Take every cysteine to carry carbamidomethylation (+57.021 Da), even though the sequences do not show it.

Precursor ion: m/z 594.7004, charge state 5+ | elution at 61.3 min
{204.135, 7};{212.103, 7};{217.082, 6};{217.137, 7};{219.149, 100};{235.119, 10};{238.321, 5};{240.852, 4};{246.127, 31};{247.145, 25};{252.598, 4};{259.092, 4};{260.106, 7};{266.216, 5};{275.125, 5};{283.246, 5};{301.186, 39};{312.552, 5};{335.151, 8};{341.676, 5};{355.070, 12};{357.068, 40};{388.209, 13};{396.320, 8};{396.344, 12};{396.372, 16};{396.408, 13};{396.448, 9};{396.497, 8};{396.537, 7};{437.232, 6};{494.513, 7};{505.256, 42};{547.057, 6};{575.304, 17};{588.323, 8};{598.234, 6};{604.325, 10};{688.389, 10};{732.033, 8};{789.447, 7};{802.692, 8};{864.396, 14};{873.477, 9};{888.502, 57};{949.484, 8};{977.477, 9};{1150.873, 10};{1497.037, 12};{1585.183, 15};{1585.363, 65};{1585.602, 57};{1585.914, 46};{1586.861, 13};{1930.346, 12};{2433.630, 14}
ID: FVTDIWHPNIAQDGDVCISILHHPGK
Reliability: 0.60
Measured neutral mass: 2968.466 Da
Fragment matches:
219.149  a2
888.502  y8
301.186  y3
247.145  b2
575.304  y5
388.209  int(LHH)
688.389  y6
204.135  y2
437.232  int(IWH)

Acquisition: This sample is of Schistosoma mansoni origin. The sample: material: esophageal fragment; time: adult, 45 days after mouse infection. The digesting enzyme was trypsin.